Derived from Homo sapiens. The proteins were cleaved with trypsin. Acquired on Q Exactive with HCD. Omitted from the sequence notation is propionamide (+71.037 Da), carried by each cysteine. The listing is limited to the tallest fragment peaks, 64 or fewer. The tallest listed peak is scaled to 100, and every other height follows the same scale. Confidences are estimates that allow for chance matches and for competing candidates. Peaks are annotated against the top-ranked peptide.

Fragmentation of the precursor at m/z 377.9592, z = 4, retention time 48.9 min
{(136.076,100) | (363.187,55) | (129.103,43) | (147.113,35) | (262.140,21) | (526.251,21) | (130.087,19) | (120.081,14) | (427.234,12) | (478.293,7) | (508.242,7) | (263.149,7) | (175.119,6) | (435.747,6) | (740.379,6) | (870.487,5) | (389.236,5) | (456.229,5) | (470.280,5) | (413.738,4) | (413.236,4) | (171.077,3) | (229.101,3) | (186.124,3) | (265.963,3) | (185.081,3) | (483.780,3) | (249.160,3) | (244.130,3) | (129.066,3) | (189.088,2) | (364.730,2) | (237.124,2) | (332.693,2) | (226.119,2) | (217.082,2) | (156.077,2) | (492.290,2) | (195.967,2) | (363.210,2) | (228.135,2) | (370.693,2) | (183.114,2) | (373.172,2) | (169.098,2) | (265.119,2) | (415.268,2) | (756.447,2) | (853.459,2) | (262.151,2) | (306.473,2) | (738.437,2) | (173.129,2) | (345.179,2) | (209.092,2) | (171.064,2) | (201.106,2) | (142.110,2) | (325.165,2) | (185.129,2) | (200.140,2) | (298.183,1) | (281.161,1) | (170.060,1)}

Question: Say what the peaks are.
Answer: 147.113 y(1); 262.140 y(2); 363.187 y(3); 526.251 y(4); 427.234 y(11)+++; 415.268 b(4); 756.447 b(7); 870.487 b(8); 435.747 b(8)++; 492.290 b(9)++; 129.103 y(1)-H2O; 130.087 y(1)-NH3; 244.130 y(2)-H2O; 345.179 y(3)-H2O; 508.242 y(4)-H2O; 738.437 b(7)-H2O; 853.459 b(8)-NH3; 483.780 b(9)-NH3++; 186.124 internal GK; 189.088 internal TD-CO; 200.140 internal IN-CO; 201.106 internal PM-CO; 217.082 internal TD; 228.135 internal IN; 229.101 internal PM; 237.124 internal YT-CO; 265.119 internal YT; 456.229 internal PMIN; 470.280 internal KPMI; 136.076 imm(Y)

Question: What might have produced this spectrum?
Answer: KTGKPMINLYTDK
Estimated probability: 0.99